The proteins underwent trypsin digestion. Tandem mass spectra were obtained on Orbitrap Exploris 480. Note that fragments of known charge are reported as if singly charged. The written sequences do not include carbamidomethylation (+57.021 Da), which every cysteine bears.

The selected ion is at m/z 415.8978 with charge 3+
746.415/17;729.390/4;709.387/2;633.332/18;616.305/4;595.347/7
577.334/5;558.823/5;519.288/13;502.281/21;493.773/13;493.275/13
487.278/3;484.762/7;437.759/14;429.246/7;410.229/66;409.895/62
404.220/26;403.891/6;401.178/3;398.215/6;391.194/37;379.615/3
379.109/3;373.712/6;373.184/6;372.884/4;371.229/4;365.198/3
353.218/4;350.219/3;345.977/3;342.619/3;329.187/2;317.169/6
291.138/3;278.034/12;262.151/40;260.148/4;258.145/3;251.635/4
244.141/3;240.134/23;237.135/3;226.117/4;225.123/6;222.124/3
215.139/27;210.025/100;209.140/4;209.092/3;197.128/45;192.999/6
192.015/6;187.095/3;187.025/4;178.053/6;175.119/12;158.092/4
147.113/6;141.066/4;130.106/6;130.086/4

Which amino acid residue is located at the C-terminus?
Arginine, written R.

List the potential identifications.
1. ELEKLNKESR (0.99)

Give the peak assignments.
158.092 is y1-NH3; 175.119 is y1; 187.095 is y3-H2O 2+; 215.139 is a2; 225.123 is b2-H2O; 240.134 is internal EK-H2O; 244.141 is y2-H2O; 251.635 is y4-NH3 2+; 258.145 is internal EK; 260.148 is y4 2+; 262.151 is y2; 317.169 is y5 2+; 353.218 is internal LEK-H2O; 365.198 is y6-NH3 2+; 371.229 is internal LEK; 372.884 is y9 3+; 373.184 is y3-H2O; 373.712 is y6 2+; 391.194 is y3; 409.895 is precursor-H2O 3+; 410.229 is precursor-H2O 3+ M+1; 429.246 is y7-NH3 2+; 437.759 is y7 2+; 493.275 is y8-H2O 2+; 493.773 is y8-H2O 2+ M+1; 502.281 is y8 2+; 519.288 is y4; 558.823 is y9 2+; 595.347 is b5-H2O; 616.305 is y5-NH3; 633.332 is y5; 709.387 is b6-H2O; 729.390 is y6-NH3; 746.415 is y6